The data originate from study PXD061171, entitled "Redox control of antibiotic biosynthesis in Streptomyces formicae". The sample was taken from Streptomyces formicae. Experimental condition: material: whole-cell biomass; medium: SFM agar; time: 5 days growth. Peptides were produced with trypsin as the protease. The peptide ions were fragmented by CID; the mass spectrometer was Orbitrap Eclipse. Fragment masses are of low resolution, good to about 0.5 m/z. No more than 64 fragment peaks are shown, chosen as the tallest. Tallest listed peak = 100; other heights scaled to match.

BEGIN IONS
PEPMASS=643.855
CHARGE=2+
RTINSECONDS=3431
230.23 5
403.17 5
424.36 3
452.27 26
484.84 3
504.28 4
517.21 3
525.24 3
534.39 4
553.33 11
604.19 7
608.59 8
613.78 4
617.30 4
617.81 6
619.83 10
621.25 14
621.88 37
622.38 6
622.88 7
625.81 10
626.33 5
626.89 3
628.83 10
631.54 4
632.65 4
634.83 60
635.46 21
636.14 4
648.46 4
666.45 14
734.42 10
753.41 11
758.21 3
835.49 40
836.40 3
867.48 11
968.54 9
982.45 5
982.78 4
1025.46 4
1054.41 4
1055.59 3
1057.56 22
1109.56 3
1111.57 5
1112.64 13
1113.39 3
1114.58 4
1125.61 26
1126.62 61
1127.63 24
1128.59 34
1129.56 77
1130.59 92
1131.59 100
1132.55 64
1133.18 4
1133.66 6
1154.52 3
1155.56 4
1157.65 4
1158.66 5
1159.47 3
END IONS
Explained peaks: 534.39 -> y5, 621.25 -> y6 +S, 734.42 -> y7 +I, 835.49 -> y8 +T, 452.27 -> b1 +(+304.21)-F, 553.33 -> b2 +T, 666.45 -> b3 +I, 753.41 -> b4 +S, 867.48 -> b5 +N, 968.54 -> b6 +T, 1025.46 -> b7 +G, 1112.64 -> b8 +S, 403.17 -> y4-NH3, 517.21 -> y5-NH3, 604.19 -> y6-NH3, 648.46 -> b3-H2O, 424.36 -> a1, 634.83 -> p-H2O^2, 836.40 -> y8 isotope
Shortlist:
- (+304.21)-FTISNTGSR (99%)
Modified residues: a TMTpro tag on the N-terminus; Elemental formula: C49[13C]7H92N14[15N]2O18; Share of listed intensity explained: 26%; Bonds covered: 8 of 8; Precursor neutral mass: 1285.695 Da; Specificity: one end was not made by the enzyme; Stretches of unproven order: none